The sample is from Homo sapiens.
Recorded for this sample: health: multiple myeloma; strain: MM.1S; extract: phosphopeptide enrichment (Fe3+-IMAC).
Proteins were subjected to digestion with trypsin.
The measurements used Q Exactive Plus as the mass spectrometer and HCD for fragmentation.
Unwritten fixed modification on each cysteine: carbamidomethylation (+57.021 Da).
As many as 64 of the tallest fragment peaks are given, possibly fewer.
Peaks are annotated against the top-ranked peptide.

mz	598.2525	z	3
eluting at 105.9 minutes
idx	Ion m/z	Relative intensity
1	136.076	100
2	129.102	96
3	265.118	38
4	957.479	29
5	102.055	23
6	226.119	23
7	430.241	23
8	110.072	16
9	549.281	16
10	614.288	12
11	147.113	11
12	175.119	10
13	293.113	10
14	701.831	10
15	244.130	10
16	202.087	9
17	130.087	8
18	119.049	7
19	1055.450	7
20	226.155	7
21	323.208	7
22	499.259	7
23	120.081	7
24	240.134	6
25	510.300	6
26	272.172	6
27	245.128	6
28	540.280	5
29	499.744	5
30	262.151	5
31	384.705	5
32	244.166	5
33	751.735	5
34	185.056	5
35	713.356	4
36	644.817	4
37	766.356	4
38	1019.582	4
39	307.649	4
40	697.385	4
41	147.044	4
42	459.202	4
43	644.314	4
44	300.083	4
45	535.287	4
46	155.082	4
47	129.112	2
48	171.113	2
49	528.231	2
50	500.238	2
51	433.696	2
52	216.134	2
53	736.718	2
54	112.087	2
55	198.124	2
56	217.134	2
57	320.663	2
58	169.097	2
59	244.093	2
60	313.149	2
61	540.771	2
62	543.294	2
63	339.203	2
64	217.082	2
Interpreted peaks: y1 +R at 175.119, y2 +S at 262.151, y4 +PA at 430.241, y9 at 1055.450, y9(2+) at 528.231, b2 +YE at 293.113, y5-H3PO4 at 499.259, y6-H3PO4 at 614.288, y6-H3PO4(2+) at 307.649, y7-H3PO4 at 713.356, y9-H3PO4 at 957.479, y10-H3PO4(2+) at 543.294, y13-H3PO4(2+) at 701.831, y14-H3PO4(2+) at 766.356, a2 at 265.118, int. PA at 169.097, int. DK-CO at 216.134, int. PF-CO at 217.134, int. KP at 226.155, int. DK at 244.130, int. PF at 245.128, Imm-E at 102.055, Imm-R-NH3 at 112.087, Imm-F at 120.081, Imm-R at 129.112, Imm-Y at 136.076
Ranking: {"YEDSDKPFVDS(+79.97)PASR": "secure"}
Modified residues: phosphorylation on S11 | Molecular formula: C74H110N19O31P | Theoretical neutral mass: 1791.7353 Da | Explained intensity: 52% | Backbone bonds with an ion: 5 of 14 | Taxon: Homo sapiens